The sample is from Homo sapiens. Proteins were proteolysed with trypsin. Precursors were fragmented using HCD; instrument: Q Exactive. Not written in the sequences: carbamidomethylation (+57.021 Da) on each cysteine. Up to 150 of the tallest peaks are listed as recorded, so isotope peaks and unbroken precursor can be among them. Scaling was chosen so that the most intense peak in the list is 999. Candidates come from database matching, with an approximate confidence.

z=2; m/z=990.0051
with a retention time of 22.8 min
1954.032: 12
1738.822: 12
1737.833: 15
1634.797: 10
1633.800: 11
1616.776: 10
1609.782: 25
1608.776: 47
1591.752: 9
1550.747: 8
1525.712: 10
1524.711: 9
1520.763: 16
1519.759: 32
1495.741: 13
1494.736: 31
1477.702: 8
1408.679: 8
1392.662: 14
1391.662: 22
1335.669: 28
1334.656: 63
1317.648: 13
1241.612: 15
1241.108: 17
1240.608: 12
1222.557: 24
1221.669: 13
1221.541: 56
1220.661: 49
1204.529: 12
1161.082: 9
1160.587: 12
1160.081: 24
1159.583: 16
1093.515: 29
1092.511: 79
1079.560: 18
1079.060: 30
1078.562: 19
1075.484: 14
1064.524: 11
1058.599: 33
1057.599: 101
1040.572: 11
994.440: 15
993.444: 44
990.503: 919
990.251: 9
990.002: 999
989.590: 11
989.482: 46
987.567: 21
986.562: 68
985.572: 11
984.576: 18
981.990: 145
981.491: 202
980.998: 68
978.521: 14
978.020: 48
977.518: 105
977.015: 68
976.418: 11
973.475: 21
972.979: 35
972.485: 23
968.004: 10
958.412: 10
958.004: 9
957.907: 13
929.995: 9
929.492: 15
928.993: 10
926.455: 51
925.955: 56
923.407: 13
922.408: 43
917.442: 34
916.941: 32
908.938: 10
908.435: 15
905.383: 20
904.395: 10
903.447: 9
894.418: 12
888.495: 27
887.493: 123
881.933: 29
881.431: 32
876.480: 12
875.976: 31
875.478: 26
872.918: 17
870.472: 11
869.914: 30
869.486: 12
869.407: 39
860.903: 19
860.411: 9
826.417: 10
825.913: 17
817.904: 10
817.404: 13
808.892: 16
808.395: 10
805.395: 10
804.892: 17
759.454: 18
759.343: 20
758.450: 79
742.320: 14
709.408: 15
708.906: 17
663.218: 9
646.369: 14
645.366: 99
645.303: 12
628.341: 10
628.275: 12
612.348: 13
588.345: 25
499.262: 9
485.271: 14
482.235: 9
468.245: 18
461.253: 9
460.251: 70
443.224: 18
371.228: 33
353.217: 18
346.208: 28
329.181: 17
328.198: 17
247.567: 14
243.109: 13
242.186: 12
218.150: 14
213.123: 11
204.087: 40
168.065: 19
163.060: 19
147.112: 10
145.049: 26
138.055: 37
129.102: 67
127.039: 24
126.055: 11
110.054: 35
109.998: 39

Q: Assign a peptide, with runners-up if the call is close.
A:
#1 KLENCNYAVELGKNQAK	99%

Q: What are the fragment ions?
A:
y1-H2O	129.102
y1	147.112
y2	218.150
b2	242.186
int NQ	243.109
y3-H2O	328.198
y3-NH3	329.181
y3	346.208
b3-H2O	353.217
b3	371.228
y4-NH3	443.224
y4	460.251
y4 iso1	461.253
b4-NH3	468.245
b4	485.271
y5	588.345
b5-NH3	628.275
y6-NH3	628.341
b5	645.303
y6	645.366
y6 iso1	646.369
b6-NH3	742.320
y7	758.450
b6	759.343
y7 iso1	759.454
y14++	804.892
y14++ iso1	805.395
b14-H2O++	808.395
b14-NH3++	808.892
b14++	817.404
b14++ iso1	817.904
y15-H2O++	860.411
y15-NH3++	860.903
y15++	869.407
y8-H2O	869.486
y15++ iso1	869.914
y8-NH3	870.472
b15-NH3++	872.918
b15++	881.431
b15++ iso1	881.933
y8	887.493
y8 iso1	888.495
a7	894.418
b7-H2O	904.395
b7-NH3	905.383
b16-NH3++	908.435
b16-NH3++ iso1	908.938
b7	922.408
b7 iso1	923.407
y16++	925.955
y16++ iso1	926.455
b8-NH3	976.418
precursor-H2O++	980.998
precursor-NH3++	981.491
precursor-NH3++ iso1	981.990
y9	986.562
y9 iso1	987.567
precursor++	990.002
precursor++ iso1	990.503
b8	993.444
b8 iso1	994.440
y10-NH3	1040.572
y10	1057.599
y10 iso1	1058.599
a9	1064.524
b9-NH3	1075.484
b9	1092.511
b9 iso1	1093.515
b10-NH3	1204.529
y11	1220.661
y11 iso1	1221.669
b12	1391.662
b12 iso1	1392.662
y13-NH3	1477.702
y13	1494.736
y13 iso1	1495.741
b13	1519.759
b13 iso1	1520.763
y14-NH3	1591.752
y14	1608.776
y14 iso1	1609.782
b14-NH3	1616.776
b14	1633.800
b14 iso1	1634.797
y15	1737.833
y15 iso1	1738.822

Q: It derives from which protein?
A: Plastin-2 (LCP1, P13796), residues 456 to 472.